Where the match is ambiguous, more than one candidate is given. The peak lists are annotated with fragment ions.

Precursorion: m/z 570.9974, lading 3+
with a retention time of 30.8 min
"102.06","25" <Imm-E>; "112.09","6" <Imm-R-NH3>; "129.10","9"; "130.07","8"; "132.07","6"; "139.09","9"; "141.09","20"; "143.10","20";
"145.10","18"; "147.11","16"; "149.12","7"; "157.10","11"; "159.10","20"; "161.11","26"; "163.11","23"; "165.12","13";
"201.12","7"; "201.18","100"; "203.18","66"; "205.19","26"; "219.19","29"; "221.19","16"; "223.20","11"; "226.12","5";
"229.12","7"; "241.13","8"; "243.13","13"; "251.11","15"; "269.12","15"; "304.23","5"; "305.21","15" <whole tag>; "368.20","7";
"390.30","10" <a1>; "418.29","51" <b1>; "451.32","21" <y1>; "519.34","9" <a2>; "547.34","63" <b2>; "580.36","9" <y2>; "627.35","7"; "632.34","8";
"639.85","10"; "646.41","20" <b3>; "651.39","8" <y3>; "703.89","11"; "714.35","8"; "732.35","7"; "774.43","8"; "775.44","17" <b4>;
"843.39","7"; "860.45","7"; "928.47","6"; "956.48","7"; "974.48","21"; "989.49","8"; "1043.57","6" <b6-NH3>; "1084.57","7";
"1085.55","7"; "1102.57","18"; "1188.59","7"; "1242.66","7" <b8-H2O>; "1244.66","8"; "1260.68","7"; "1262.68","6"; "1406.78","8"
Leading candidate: [iTRAQ8plex]-LEVEREAEK[iTRAQ8plex]
How sure: almost certain, 99%
Other candidates: none in contention
PTMs: an iTRAQ 8-plex tag on the N-terminus and an iTRAQ 8-plex tag on K9; Chemical formula: C60[13C]14H127N19[15N]2O24; Theoretical neutral mass: 1709.9773 Da; Precursor error: -4.1 ppm; Explained intensity: 27%; Cleavages seen: 7 of 8; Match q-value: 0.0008; From protein: Leucine-rich repeat-containing protein 59 (Lrrc59, Q5RJR8); Residues: 163-171

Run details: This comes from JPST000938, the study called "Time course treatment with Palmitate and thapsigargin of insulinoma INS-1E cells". In terms of species, the sample is from Rattus rattus. Sample conditions: material: INS-1E insulinoma cells; strain: INS-1E. Peptides were produced with trypsin as the protease. The peptide ions were fragmented by HCD; the mass spectrometer was LTQ Orbitrap Velos.